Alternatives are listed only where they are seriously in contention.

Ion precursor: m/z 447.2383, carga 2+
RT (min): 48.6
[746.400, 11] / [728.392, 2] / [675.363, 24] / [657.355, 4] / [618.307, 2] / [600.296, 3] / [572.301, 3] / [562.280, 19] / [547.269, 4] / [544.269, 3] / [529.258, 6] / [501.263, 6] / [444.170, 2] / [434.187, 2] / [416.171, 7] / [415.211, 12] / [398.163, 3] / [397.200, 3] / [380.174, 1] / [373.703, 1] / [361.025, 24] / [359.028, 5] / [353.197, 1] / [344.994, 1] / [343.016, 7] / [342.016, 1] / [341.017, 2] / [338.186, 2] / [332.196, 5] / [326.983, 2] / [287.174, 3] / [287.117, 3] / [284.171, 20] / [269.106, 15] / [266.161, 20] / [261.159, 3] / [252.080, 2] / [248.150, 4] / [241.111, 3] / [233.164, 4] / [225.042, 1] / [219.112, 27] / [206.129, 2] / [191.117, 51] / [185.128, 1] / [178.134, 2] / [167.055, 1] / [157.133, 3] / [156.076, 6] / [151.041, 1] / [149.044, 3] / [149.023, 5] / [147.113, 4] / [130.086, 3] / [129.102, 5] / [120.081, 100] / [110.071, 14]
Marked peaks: [(147.113, "y1"), (284.171, "y2"), (415.211, "y3"), (562.280, "y4"), (675.363, "y5"), (338.186, "y5²⁺"), (746.400, "y6"), (373.703, "y6²⁺"), (219.112, "b2"), (332.196, "b3"), (129.102, "y1-H2O"), (130.086, "y1-NH3"), (266.161, "y2-H2O"), (397.200, "y3-H2O"), (544.269, "y4-H2O"), (191.117, "a2"), (157.133, "int AL-CO"), (185.128, "int AL"), (233.164, "int LF-CO"), (241.111, "int MH-CO"), (261.159, "int LF"), (269.106, "int MH"), (416.171, "int FMH"), (529.258, "int LFMH"), (110.071, "immonium H"), (120.081, "immonium F")]
Plausible peptides:
- FALFMHK, probability 99%
Modified residues: none
Theoretical neutral mass: 892.4629 Da
Mass error: -1.0 ppm
Protein match: Uridine phosphorylase 2 (UPP2, O95045)
Protein positions: 74-80
Species: Homo sapiens
Observed mass: 892.462 Da
Residues the ladder does not order: none

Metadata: The sample originates from Homo sapiens. The experiment used HCD for fragmentation.